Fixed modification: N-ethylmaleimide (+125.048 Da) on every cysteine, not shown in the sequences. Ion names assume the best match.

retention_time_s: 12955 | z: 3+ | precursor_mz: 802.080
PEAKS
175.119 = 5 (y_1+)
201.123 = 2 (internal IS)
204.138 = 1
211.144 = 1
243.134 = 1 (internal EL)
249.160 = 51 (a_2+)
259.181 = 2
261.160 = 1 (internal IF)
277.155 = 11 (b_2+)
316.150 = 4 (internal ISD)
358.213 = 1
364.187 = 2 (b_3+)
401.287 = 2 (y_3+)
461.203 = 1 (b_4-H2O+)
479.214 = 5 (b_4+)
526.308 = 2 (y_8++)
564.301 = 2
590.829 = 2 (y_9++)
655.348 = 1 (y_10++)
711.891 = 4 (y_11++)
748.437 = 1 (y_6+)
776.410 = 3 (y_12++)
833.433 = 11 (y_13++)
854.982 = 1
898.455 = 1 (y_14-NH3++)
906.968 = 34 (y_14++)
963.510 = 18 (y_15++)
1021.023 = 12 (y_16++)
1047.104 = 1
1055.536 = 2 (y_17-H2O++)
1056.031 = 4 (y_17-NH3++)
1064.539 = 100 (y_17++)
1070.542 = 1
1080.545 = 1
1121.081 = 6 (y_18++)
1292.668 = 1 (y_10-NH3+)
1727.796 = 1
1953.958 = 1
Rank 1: YISDIFNELEEFRAFELLR
Posterior probability: 0.99
Molecular formula: C112H166N26O33
Theoretical neutral mass: 2403.2111 Da
Share of listed intensity explained: 96%
Source protein: RNA helicase aquarius (salsa, Q7KSN8)
Protein positions: 1016-1034
Taxon: Drosophila melanogaster
Precursor neutral mass: 2403.218 Da
Residues the ladder does not order: F12-R13, A14-E16

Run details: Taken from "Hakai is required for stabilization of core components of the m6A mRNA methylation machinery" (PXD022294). Sampled organism(s): Drosophila melanogaster. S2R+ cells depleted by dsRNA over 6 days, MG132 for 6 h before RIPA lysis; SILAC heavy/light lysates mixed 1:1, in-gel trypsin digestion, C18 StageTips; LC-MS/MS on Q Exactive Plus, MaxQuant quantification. Sample conditions: strain: S2R+; material: cells; genotype: control knockdown (lacZ dsRNA). The protein sample was treated with trypsin for digestion. Fragment spectra were generated by HCD and measured on Q Exactive Plus.